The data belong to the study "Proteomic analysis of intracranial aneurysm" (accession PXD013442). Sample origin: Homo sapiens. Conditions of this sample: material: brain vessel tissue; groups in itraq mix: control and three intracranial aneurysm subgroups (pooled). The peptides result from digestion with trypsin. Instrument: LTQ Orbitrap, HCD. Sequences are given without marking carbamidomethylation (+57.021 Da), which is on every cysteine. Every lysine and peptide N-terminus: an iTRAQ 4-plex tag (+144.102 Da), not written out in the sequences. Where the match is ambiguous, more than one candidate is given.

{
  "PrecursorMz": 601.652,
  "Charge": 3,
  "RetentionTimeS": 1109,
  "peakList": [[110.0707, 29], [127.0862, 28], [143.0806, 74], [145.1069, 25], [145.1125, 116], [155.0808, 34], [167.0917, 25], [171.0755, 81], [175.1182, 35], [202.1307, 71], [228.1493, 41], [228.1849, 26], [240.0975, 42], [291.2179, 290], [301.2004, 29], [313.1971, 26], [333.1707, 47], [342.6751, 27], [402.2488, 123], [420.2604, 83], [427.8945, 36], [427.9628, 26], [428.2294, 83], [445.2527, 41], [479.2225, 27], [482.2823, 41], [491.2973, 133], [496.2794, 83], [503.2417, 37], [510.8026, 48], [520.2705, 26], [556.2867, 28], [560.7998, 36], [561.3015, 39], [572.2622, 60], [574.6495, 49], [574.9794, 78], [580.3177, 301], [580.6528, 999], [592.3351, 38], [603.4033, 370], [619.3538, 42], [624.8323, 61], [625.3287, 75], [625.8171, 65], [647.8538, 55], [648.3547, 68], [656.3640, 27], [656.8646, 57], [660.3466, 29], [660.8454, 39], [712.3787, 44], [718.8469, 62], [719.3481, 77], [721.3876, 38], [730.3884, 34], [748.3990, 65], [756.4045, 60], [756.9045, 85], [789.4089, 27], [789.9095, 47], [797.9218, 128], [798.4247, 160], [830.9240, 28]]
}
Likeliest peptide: M(ox)AEQYKEQAEK
Est. probability: 99%
Formula: C69[13C]9H127N18[15N]3O25S; Bonds covered: 9 of 10; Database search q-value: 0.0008; Order not shown by the fragments: A2-E3
What each peak is:
  291.2179 y1
  402.2488 y2-H2O
  420.2604 y2
  428.2294 b3-CH4SO
  491.2973 y3
  510.8026 y6(2+)
  556.2867 b4-CH4SO
  580.3177 p-CH4SO(3+)
  592.3351 y7(2+)
  619.3538 y4
  647.8538 y8-NH3(2+)
  648.3547 y8-NH3(2+) 13C
  656.3640 y8(2+)
  712.3787 y9-NH3(2+)
  719.3481 b5-CH4SO
  730.3884 y5-H2O
  748.3990 y5
  756.4045 y10(2+)
  756.9045 y10(2+) 13C